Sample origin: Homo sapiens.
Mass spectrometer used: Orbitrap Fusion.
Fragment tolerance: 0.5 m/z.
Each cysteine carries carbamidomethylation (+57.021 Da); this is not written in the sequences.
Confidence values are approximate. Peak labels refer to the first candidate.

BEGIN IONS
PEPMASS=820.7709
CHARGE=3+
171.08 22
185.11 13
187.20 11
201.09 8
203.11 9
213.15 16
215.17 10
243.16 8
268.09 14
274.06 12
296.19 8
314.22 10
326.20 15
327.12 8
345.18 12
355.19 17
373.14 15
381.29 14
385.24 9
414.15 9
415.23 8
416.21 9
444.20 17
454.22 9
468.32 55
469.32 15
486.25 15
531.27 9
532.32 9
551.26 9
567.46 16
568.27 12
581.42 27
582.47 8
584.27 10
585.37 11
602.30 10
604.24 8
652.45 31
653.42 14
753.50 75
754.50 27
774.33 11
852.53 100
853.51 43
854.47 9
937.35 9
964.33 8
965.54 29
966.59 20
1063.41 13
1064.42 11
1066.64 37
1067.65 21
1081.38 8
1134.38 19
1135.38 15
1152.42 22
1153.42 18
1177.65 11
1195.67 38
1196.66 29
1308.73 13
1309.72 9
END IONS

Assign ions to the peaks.
y2 +IK[Label:13C(6)15N(2)] = 268.09, y3 +L = 381.29, y4 +S = 468.32, y5 +I = 581.42, y6 +A = 652.45, y7 +T = 753.50, y8 +V = 852.53, y10 +TL = 1066.64, y11 +E = 1195.67, y12 +I = 1308.73, b2 +AV = 171.08, b4 +SD = 373.14, b5 +A = 444.20, b6 +S = 531.27, b7 +A = 602.30, b9 +GD = 774.33, b10 +Y = 937.35, b12 +GS = 1081.38, b13 +A = 1152.42, b4-H2O = 355.19, b7-H2O = 584.27, b12-H2O = 1063.41, b12-H2O++ = 532.32, a4 = 345.18, a5 = 416.21, y9 or y19++ = 965.54, y4 isotope = 469.32, y5 isotope = 582.47, y6 isotope = 653.42, y7 isotope = 754.50, y8 isotope = 853.51, b12-H2O isotope = 1064.42, y10 isotope = 1067.65, b13 isotope = 1153.42, y11 isotope = 1196.66, y12 isotope = 1309.72

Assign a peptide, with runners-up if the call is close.
AVSDASAGDYGSAIETLVTAISLIK[Label:13C(6)15N(2)]
Confidence in the match: 0.99

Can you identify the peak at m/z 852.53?
The ion observed at m/z 852.53 is y8. It represents the last 8 residues (VTAISLIK), charge 1+.

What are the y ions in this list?
y2, y3, y4, y5, y6, y7, y8, y10, y11 and y12.